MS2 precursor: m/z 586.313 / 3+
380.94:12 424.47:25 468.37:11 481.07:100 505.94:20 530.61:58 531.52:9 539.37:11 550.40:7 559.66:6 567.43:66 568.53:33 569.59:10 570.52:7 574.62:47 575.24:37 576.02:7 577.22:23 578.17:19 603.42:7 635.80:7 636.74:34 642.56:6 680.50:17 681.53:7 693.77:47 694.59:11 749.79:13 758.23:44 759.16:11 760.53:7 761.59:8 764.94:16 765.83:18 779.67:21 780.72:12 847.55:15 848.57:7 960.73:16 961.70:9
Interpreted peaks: 760.53 (y6) | 380.94 (y6++) | 847.55 (y7 +S) | 424.47 (y7++) | 481.07 (y8++ +L) | 530.61 (y9++ +V) | 636.74 (y11++ +VL) | 693.77 (y12++ +N) | 758.23 (y13++ +E) | 505.94 (y13+++) | 680.50 (b6-H2O) | 681.53 (b6-H2O 13C) | 848.57 (y7 13C)
First choice: EIENVLVLSGDHLYR
ID confidence: near certain
Alternative assignments: none in contention
Modified residues: none; Elemental formula: C78H125N21O25; Calculated mass: 1755.9155 Da; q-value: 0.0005; Measured neutral mass: 1755.917 Da; Order not shown by the fragments: E1-I2, V5-L6, G10-R15

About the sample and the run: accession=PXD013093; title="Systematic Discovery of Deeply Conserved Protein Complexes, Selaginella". Taxonomy: Selaginella moellendorffii. Recorded for this sample: run type: fraction series; material: green tissue; extract: native protein extract, size exclusion chromatography; fraction: SEC fraction 23. Peptides were produced with trypsin as the protease. The instrument was Orbitrap Fusion Lumos. Fragment masses are of low resolution, good to about 0.5 m/z.